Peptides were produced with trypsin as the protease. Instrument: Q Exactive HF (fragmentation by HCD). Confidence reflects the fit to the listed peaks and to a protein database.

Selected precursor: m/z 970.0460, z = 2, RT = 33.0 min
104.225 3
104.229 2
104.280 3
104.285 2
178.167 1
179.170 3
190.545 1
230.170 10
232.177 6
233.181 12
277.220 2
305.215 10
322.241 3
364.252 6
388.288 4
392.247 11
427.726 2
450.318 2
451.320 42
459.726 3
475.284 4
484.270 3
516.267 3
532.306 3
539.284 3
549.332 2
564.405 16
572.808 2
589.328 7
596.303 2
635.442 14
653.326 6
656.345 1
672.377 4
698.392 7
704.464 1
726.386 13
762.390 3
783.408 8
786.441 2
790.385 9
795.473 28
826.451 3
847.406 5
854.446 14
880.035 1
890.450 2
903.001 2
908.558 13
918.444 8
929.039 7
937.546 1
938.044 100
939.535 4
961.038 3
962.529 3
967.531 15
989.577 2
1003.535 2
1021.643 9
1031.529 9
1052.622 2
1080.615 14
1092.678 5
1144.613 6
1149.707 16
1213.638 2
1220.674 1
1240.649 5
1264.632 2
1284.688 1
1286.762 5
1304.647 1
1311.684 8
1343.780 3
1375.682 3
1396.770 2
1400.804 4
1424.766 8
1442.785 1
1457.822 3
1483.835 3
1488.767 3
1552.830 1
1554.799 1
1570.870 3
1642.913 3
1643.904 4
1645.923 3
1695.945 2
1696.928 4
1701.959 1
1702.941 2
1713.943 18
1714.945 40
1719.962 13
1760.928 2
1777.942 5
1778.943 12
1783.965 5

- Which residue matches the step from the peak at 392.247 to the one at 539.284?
  The observed gap, 147.037, agrees with the residue mass of methionine (M) with oxidation, 147.035.

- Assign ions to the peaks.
  tag ion 305.22, a1 364.25, b1 392.25, y1 451.32, b7++ 459.73, b2-CH4SO 475.28, b8++ 516.27, b3-CH4SO 532.31, b2 539.28, y2 564.41, b9++ 572.81, b4-CH4SO 589.33, b3 596.30, y3 635.44, b4 653.33, b5-CH4SO 726.39, a5 762.39, b6-CH4SO 783.41, b5 790.39, y4 795.47, b6 847.41, b7-CH4SO 854.45, a7 890.45, y5 908.56, b7 918.44, precursor-CH4SO++ 938.04, precursor-H2O++ 961.04, b8-CH4SO 967.53, a8 1003.54, y6 1021.64, b8 1031.53, b9-CH4SO 1080.62, y7 1092.68, b9 1144.61, y8 1149.71, b10-CH4SO 1240.65, y9 1286.76, b10 1304.65, b11-CH4SO 1311.68, y10 1343.78, b11 1375.68, y11 1400.80, b12-CH4SO 1424.77, y12-CH4SO 1483.84, b12 1488.77

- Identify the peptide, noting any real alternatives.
  (+304.21)-SM(+15.99)GGHGALIC(+57.02)ALK(+304.21)
Conf.: 99%
Next best: none found

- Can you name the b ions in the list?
  b1, b2, b3, b4, b5, b6, b7, b8, b9, b10, b11 and b12.

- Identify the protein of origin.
  S-formylglutathione hydrolase (ESD, P10768), residues 149 to 161.

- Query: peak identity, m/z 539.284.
  Ion: b2. m/z: 539.284. Corresponds to the first 2 residues (SM), charge 1+.

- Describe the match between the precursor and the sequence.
  From the calculated m/z, 970.0411, an error of +5.1 ppm follows.